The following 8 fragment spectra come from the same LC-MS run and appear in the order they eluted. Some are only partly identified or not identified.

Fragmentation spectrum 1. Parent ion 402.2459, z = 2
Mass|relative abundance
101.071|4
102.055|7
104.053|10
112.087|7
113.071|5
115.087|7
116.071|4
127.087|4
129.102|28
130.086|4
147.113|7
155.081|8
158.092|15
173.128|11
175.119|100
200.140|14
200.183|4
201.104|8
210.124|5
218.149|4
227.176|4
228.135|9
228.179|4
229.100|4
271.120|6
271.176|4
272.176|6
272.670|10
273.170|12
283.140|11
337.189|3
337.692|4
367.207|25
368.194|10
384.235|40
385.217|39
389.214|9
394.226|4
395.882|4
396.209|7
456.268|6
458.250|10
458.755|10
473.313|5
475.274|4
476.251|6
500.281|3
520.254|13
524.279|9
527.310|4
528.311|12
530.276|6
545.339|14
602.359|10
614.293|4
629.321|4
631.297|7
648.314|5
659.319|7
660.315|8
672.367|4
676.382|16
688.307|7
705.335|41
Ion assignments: y1 (175.12), y1-17 (158.09), immonium R-17 (112.09)
Peptide candidates: {"KVSTRGR": "35%", "TVGAQAKK isolated at M+1": "5%"}
More than one peptide fits the precursor and some of the fragments.
Neutral mass: 802.477 Da

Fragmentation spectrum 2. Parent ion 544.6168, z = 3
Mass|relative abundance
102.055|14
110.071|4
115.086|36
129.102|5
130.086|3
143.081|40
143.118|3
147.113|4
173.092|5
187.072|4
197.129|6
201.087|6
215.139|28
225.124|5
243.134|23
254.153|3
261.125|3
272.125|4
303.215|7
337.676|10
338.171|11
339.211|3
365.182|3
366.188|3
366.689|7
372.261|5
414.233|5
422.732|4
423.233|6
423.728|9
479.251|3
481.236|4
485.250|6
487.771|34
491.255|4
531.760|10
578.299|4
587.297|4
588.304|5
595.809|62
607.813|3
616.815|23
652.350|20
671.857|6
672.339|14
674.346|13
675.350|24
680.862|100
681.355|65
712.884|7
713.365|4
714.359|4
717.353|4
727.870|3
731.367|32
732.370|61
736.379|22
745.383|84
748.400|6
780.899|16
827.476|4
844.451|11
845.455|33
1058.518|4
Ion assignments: y12^2 (680.86), y13^2 (745.38), y10^2 (595.81), b2 (143.08), a2 (115.09), y8^2 (487.77), int LT (215.14), y13-18^2 (736.38), y11^2 (652.35), y14^2 (780.90), immonium E (102.06), y2 (303.22), y12-18^2 (671.86), int AE (201.09), int LT-18 (197.13), int AE-28 (173.09), y1-18 (129.10), y10-17^2 (587.30), y1 (147.11), b3 (272.13), int EG (187.07), y1-17 (130.09)
Peptide candidates: {"AAEGLTDSIAERDRK": "99%"}
Cleavages seen: 8 of 14; Neutral mass: 1630.829 Da

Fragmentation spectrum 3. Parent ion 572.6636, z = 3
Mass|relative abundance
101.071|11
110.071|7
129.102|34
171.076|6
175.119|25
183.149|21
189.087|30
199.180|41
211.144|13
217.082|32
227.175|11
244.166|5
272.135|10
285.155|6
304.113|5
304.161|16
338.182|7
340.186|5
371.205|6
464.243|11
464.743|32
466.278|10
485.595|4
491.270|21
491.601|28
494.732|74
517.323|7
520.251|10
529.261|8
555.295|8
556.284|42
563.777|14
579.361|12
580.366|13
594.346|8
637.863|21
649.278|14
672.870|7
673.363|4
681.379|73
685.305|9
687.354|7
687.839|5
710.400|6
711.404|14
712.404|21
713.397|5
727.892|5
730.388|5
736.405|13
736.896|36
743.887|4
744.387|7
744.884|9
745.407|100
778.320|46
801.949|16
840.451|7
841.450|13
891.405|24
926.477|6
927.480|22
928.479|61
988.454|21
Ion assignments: y13^2 (745.41), y12^2 (681.38), a2 (199.18), y13-17^2 (736.90), y1 (175.12), y11^2 (637.86), y14^2 (801.95), b7-18 (711.40), y13-18^2 (736.41), b2 (227.18), immonium Q (101.07), y10^2 (594.35), y4 (517.32), b8-17 (840.45), y12-17^2 (672.87), int DRV (371.21)
Peptide candidates: {"LLQSSSLQVKDRVSR": "99%"}
Cleavages seen: 7 of 14; Neutral mass: 1714.969 Da
Probably co-isolated: SESEMLKYR, 2+, precursor 571.78. Ions: b2 (217.08), b3 (304.11), y2 (338.18), y3 (466.28), y4 (579.36), y5 (710.40), y7 (926.48)

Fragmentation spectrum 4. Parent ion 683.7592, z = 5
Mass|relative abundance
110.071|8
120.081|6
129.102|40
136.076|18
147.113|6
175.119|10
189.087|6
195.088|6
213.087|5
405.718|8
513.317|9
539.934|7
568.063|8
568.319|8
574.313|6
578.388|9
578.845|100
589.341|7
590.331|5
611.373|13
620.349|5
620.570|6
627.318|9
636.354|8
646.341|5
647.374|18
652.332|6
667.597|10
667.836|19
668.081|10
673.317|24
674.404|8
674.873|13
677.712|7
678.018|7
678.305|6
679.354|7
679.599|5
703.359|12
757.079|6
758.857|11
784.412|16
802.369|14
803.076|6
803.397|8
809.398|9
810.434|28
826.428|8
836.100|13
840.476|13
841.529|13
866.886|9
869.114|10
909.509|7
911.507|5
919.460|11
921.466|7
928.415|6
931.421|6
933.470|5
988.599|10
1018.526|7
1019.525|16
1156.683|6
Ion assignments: y1-18 (129.10), y7 (810.43), immonium Y (136.08), y6 (647.37), b21^3 (836.10), b11^2 (703.36), b15^2 (919.46), b22^3 (869.11), b13^2 (809.40), immonium H (110.07), y7^2 (405.72), b13^3 (539.93), y8 (909.51), y1 (147.11), b20^3 (803.08), b10^2 (646.34)
Peptide candidates: {"IGYHDWIRLHNPDYGKKPSEVVYGDVTKK": "90%"}
Cleavages seen: 9 of 28; Neutral mass: 3413.760 Da

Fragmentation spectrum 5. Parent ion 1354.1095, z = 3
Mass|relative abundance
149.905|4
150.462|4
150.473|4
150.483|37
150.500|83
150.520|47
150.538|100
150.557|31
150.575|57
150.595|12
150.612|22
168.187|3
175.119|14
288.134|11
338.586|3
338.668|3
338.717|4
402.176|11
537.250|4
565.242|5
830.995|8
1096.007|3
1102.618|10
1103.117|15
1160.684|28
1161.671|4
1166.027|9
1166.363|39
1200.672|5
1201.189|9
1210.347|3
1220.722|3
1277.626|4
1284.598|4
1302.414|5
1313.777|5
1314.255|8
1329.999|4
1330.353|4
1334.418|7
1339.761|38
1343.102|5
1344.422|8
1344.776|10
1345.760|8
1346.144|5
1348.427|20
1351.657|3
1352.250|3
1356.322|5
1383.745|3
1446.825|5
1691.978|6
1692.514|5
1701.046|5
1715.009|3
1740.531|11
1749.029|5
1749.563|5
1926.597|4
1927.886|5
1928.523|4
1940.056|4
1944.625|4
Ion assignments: precursor-17^3 (1348.43), b19^2 13C (1103.12), y1 (175.12), b2 (288.13), b3 (402.18), b19^2 (1102.62), y15^2 (831.00), b4 (565.24), y24^2 (1313.78), b21^2 (1200.67), a4 (537.25)
Peptide candidates: {"TWNYPPPPVIIRPQPPPPRPVPPSPIPLPVKPSLYR": "60%"}
Neutral mass: 4059.307 Da

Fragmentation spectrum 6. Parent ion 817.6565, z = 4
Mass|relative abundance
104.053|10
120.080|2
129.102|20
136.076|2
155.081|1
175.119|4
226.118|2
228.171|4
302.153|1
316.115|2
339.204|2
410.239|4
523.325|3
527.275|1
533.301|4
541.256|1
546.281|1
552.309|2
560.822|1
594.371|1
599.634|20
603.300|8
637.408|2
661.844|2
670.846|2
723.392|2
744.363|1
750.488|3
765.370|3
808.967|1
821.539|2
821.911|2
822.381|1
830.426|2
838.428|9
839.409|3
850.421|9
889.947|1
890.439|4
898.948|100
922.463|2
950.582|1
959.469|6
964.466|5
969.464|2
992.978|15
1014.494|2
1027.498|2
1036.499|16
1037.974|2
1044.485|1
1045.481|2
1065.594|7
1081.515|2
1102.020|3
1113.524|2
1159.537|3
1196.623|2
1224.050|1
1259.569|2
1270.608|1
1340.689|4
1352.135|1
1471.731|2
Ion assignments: y17^2 (898.95), y17^3 (599.63), y20^2 (1036.50), y19^2 (992.98), immonium M (104.05), y16^2 (850.42), y5 (603.30), b11 (1065.59), y9 (959.47), y18^2 (964.47), y17-17^2 (890.44), b14 (1340.69), b2 (228.17), int PGAIA (410.24), b11^2 (533.30), y1 (175.12), y22^2 (1159.54), b8 (750.49), y21^2 (1102.02), int PGAIAI (523.33), y14^2 (765.37), y8 (830.43), int AED (316.12), y15^2 (821.91), y24^2 (1259.57), b15 (1471.73), b14^2 (670.85), int PGAI (339.20), int PGA (226.12), b7 (637.41), b14-18^2 (661.84), immonium F (120.08), y20-18^2 (1027.50), y23^2 (1224.05), y17-18^2 (889.95), y12 (1270.61), int PGLCR (527.28), y5^2 (302.15), int PG (155.08), y4 (546.28)
Peptide candidates: {"VKPGAIAIAEDMSGMPGLCRPVDEGGIGFSHR": "98%"}
Cleavages seen: 19 of 31; Neutral mass: 3266.597 Da

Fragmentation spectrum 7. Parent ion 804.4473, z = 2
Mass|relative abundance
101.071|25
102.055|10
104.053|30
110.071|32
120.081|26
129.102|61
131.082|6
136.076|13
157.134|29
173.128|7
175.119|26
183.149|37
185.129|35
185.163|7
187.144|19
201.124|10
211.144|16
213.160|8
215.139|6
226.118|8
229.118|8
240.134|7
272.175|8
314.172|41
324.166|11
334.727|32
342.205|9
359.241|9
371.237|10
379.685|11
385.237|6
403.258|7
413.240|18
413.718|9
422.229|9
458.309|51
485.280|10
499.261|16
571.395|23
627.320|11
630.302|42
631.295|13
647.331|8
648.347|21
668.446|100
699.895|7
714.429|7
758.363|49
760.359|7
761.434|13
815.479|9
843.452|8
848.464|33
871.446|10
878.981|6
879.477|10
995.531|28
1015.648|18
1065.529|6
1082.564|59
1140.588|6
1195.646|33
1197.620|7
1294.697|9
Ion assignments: y9 (1082.56), b3 (314.17), b2 (185.13), y7 (848.46), y10 (1195.65), a2 (157.13), y8 (995.53), immonium F (120.08), y1 (175.12), y5 (648.35), b4 (413.24), y6 (761.43), immonium Y (136.08), immonium E (102.06), y3 (371.24), y4 (485.28), int LEV (342.21), y9-17 (1065.53)
Peptide candidates: {"ALEVLSFSIYNPVR": "99%"}
Cleavages seen: 11 of 13; Neutral mass: 1606.880 Da

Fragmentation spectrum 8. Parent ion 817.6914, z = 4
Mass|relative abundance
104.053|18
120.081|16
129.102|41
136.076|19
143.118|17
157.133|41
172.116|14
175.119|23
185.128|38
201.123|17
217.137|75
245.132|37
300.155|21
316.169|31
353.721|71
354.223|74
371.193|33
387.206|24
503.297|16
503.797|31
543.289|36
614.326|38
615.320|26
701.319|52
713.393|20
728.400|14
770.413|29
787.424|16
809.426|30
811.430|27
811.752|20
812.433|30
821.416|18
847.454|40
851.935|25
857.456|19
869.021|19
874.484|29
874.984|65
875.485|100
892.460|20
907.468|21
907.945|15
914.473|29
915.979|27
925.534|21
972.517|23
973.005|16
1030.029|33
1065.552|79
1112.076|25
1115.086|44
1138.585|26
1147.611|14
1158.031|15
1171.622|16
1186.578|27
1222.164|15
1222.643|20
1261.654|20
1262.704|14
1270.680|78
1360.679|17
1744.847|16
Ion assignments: y18^2 (1065.55), y22^2 (1270.68), a2 (217.14), y19^2 (1115.09), y1-18 (129.10), y22^3 (847.45), b2 (245.13), y17^2 (1030.03), int LQE (371.19), b3 (316.17), y15^2 (915.98), b6 (615.32), y14^2 (851.94), b4 (387.21), y16^2 (972.52), y15-17^2 (907.47), int AID (300.16), y22-18^2 (1261.65), immonium M (104.05), y20^2 (1171.62), y13^2 (787.42), y21^2 (1222.16), b7 (728.40)
Peptide candidates: {"MLAAIDLPTLVADLQEQLDNTNSKQNKRK": "99%"}
Cleavages seen: 14 of 28; Neutral mass: 3266.736 Da

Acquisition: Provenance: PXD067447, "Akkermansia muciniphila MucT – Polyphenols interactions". Source organism: Akkermansia muciniphila ATCC BAA-835. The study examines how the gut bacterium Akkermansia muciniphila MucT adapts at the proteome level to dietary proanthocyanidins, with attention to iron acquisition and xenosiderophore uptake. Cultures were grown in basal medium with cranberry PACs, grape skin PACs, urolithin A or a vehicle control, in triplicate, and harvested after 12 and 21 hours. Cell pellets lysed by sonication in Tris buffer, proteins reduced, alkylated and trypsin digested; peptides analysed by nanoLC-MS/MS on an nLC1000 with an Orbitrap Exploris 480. The sample: strain: MucT (ATCC BAA-835); material: cells; medium: basal medium; treatment: vehicle control; time: 21 h. Enzymatic digestion was performed using trypsin. Fragmentation: HCD; instrument: Orbitrap Exploris 480.